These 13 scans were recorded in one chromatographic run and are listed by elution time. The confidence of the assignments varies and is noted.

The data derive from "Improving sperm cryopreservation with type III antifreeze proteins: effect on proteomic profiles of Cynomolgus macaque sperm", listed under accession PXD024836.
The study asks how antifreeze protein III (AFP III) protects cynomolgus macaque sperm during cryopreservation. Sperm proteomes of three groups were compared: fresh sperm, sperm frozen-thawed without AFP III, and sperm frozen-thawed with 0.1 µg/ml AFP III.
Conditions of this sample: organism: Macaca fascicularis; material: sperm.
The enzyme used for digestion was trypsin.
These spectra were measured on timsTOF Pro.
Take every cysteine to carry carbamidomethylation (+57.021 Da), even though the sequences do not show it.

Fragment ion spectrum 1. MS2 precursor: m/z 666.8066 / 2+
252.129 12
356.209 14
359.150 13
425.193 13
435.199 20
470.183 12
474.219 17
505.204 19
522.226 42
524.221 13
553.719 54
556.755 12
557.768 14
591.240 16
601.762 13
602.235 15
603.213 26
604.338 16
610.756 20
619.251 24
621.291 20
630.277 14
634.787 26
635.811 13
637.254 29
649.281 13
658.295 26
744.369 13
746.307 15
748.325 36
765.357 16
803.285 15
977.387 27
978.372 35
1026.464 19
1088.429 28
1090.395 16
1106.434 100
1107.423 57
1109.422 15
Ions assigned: 1106.434 (y9); 553.719 (y9++); 522.226 (y4); 1088.429 (y9-H2O); 977.387 (y8); 658.295 (prec-NH3++); 619.251 (y5); 435.199 (y3); 505.204 (y4-NH3); 1026.464 (b9); 356.209 (b3); 359.150 (internal-DDK)
Likeliest peptide: LIEDDKN[-17.0265]SQCK
Confidence: low
Could also be: LIEDDKNSQ[-17.0265]CK - very low
The peaks do not settle the modification site.

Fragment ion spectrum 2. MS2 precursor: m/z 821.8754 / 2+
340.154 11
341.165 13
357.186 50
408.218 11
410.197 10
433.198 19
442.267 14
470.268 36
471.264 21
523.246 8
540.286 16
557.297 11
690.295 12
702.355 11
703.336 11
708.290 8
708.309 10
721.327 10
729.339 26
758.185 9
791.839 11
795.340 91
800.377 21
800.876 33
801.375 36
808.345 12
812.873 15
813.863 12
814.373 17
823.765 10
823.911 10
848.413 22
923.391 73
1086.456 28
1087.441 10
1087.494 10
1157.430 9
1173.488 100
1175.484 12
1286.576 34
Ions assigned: 1173.488 (y10); 795.340 (y7); 923.391 (y8); 357.186 (b3); 470.268 (b4); 1286.576 (y11); 1086.456 (y9); 729.339 (y12++); 848.413 (b7); 433.198 (y3); 812.873 (prec-H2O++); 690.295 (y6-H2O); 702.355 (b6-H2O); 703.336 (b6-NH3); 557.297 (b5); 340.154 (b3-NH3); 708.309 (y6)
Likeliest peptide: ANK[+43.0058]ISYQSSSTEER
Confidence: fairly high
Chemical formula: C66H107N21O28

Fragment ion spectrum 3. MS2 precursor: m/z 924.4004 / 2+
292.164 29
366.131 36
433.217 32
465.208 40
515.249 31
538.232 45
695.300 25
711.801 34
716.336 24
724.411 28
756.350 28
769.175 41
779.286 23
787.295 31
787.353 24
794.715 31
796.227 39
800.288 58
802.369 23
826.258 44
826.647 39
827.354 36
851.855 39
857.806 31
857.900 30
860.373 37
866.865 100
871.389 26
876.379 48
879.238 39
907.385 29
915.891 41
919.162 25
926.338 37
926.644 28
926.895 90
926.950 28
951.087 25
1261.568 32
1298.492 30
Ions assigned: 866.865 (y16-H2O++); 915.891 (prec-NH3++); 465.208 (y4); 827.354 (y15++); 787.353 (y7); 802.369 (b8)
Likeliest peptide: PPQSSFASCVHGQCGTK
Confidence: low

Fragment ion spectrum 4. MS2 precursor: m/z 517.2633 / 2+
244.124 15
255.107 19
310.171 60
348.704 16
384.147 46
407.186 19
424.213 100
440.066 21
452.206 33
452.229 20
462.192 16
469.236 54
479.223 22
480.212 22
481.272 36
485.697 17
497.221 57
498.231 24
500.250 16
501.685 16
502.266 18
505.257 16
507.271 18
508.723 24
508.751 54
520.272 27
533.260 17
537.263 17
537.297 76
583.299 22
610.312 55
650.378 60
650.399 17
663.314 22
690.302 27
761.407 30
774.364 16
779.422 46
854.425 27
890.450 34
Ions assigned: 424.213 (y3); 537.297 (y4); 650.378 (y5); 310.171 (y2); 610.312 (b6); 508.751 (prec-NH3++); 384.147 (b4); 779.422 (y6); 890.450 (y7-NH3); 761.407 (y6-H2O); 520.272 (y4-NH3); 479.223 (b5-H2O); 255.107 (b3); 407.186 (y3-NH3)
Likeliest peptide: GS[-18.0106]QELLNYK
Confidence: fairly high
Chemical formula: C46H72N12O15

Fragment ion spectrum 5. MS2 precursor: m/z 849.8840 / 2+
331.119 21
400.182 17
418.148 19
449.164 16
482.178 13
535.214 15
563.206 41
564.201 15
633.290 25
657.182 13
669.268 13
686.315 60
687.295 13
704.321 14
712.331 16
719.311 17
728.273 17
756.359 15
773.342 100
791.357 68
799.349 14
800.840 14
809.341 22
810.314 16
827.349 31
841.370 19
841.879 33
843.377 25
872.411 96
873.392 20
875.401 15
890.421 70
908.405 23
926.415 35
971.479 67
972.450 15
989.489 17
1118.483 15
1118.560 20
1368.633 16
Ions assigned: 773.342 (y7); 872.411 (y8); 971.479 (y9); 686.315 (y6-H2O); 563.206 (b5-H2O); 926.415 (b8); 841.879 (prec-NH3++ isotope); 827.349 (b7); 633.290 (y5); 908.405 (b8-H2O); 809.341 (b7-H2O); 331.119 (b3); 1118.560 (y10); 841.370 (prec-NH3++); 418.148 (b4); 400.182 (y3-H2O); 728.273 (b6); 810.314 (b7-NH3); 1368.633 (y12); 704.321 (y6); 799.349 (a7); 687.295 (y6-NH3)
Likeliest peptide: SQDSYFVVS[-18.0106]ATNENR
Confidence: medium
Could also be: SQDSYFVVSAT[-18.0106]NENR - very low; SQDSYFVVSATNE[-18.0106]NR - very low
The peaks do not settle the modification site.

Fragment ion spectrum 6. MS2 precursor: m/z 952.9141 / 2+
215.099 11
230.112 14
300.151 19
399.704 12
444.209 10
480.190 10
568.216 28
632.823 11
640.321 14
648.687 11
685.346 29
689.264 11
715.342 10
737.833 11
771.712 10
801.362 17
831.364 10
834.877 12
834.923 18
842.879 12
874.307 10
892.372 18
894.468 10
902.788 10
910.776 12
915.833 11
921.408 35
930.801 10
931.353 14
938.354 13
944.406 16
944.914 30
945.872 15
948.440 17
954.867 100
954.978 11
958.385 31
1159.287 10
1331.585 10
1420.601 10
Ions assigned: 958.385 (y8); 944.914 (prec-NH3++ isotope); 685.346 (b7); 568.216 (y5); 300.151 (b3); 944.406 (prec-NH3++); 842.879 (b15++)
Likeliest peptide: LADVSAQDFSM[+15.9949]RPSYSD
Confidence: low

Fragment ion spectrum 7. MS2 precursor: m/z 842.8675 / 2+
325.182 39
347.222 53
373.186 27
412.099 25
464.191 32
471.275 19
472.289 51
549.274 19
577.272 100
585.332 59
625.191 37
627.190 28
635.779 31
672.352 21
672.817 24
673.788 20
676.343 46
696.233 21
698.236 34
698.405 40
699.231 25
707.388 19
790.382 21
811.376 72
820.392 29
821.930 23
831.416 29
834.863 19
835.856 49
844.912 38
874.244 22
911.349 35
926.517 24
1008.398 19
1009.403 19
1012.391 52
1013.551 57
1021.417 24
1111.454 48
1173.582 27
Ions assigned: 585.332 (y5); 1013.551 (y9); 698.405 (y6); 1173.582 (y10); 926.517 (y8); 874.244 (b7)
Likeliest peptide: CGMYCSDLLNPNLK
Confidence: fairly high
Chemical formula: C70H113N19O23S3

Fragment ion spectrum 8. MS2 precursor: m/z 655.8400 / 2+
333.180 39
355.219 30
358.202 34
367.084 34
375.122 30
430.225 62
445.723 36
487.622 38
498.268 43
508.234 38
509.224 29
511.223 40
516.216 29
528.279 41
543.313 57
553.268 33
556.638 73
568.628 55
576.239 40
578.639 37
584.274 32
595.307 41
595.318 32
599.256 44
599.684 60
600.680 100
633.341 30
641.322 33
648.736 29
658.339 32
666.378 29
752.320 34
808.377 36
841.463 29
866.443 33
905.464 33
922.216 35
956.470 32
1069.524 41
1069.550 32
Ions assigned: 430.225 (y4); 543.313 (y5); 333.180 (y3); 641.322 (y6-NH3); 658.339 (y6)
Likeliest peptide: IEIN[-17.0265]LSDIPEGK
Confidence: very low

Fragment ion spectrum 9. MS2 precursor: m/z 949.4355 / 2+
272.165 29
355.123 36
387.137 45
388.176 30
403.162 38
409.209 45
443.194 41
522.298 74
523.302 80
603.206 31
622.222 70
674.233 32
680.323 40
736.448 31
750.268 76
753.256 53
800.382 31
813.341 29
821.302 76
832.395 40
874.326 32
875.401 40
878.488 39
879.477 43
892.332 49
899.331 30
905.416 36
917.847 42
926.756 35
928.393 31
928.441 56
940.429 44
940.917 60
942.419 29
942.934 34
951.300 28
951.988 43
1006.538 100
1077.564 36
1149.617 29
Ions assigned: 1006.538 (y8); 750.268 (b6); 821.302 (b7); 522.298 (y4); 940.917 (prec-NH3++); 892.332 (b8); 409.209 (y3); 940.429 (prec-H2O++); 875.401 (y15-NH3++); 878.488 (y7); 1077.564 (y9); 874.326 (b8-H2O); 603.206 (b5-H2O)
Likeliest peptide: MSWSEEAAQNAK[+43.0058]IFSR
Confidence: low

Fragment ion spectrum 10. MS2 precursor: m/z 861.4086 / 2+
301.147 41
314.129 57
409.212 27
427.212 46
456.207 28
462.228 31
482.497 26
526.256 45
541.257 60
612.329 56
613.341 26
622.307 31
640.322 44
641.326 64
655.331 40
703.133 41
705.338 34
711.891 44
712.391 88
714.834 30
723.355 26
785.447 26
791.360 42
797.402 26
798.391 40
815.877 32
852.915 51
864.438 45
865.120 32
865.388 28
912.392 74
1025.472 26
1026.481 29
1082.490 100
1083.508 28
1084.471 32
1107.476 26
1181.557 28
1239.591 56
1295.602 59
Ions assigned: 1082.490 (y9); 912.392 (y7); 541.257 (b6); 1295.602 (y12); 314.129 (b3); 612.329 (a7); 427.212 (b4); 640.322 (b7); 622.307 (b7-H2O); 1026.481 (y8 isotope); 1181.557 (y10); 409.212 (y3); 1025.472 (y8)
Likeliest peptide: PSELGGVGLCNTQYAR
Confidence: fairly high
Chemical formula: C72H116N22O25S

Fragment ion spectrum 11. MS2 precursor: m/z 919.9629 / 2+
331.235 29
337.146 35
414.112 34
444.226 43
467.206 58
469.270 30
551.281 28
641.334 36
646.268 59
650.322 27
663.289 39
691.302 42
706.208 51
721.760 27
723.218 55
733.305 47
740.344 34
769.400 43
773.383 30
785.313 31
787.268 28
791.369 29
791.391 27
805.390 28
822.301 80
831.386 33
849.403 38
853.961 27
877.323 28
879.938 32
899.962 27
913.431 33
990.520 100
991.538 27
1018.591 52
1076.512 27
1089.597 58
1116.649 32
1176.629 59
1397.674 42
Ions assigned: 990.520 (y9); 1176.629 (y11); 1089.597 (y10); 733.305 (b7-NH3); 849.403 (b8); 831.386 (b8-H2O); 650.322 (y5)
Likeliest peptide: AAEK[+43.0058]GYSVGGLLQEVM[+15.9949]K
Confidence: low

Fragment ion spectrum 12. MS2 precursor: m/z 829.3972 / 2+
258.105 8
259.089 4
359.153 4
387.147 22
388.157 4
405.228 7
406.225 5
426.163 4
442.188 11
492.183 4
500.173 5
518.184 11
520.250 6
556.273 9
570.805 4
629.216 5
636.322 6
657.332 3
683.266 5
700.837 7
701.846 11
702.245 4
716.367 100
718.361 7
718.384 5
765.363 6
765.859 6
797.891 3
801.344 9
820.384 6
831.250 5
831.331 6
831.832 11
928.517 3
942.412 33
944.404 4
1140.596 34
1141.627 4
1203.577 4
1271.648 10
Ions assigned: 716.367 (y6); 1140.596 (y10); 942.412 (b9); 387.147 (b4); 518.184 (b5); 258.105 (b3); 700.837 (y12++); 405.228 (y3); 820.384 (prec-H2O++); 636.322 (y11++); 765.859 (y13++ isotope); 520.250 (y4); 765.363 (y13++); 406.225 (y7-H2O++); 500.173 (b5-H2O); 629.216 (b6); 259.089 (internal-EE); 570.805 (y10++); 359.153 (a4); 928.517 (y8)
Likeliest peptide: GAEEME[-18.0106]TVIPVDVMR
Confidence: low
Could also be: GAEEMET[-18.0106]VIPVDVMR - low
The peaks do not settle the modification site.

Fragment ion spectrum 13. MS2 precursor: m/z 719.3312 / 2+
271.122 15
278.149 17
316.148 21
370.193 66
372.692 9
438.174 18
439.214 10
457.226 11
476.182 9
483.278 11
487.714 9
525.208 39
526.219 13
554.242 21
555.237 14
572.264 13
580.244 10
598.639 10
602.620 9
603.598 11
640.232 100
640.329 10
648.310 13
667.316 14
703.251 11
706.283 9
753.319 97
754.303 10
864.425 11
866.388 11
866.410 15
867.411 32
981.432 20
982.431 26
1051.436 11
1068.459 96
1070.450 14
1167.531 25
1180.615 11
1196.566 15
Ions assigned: 640.232 (y5); 753.319 (y6); 1068.459 (y9); 370.193 (b3); 525.208 (y4); 1167.531 (y10); 554.242 (b5-H2O); 316.148 (internal-SDL); 981.432 (y8); 438.174 (y3); 278.149 (y2); 271.122 (b2); 866.410 (y7); 667.316 (b6-H2O); 526.219 (y9-NH3++); 572.264 (b5); 457.226 (b4); 1051.436 (y9-NH3); 439.214 (b4-H2O)
Likeliest peptide: [+27.9949]-EIVSDLIDSCMK
Confidence: fairly high
Chemical formula: C59H100N14O23S2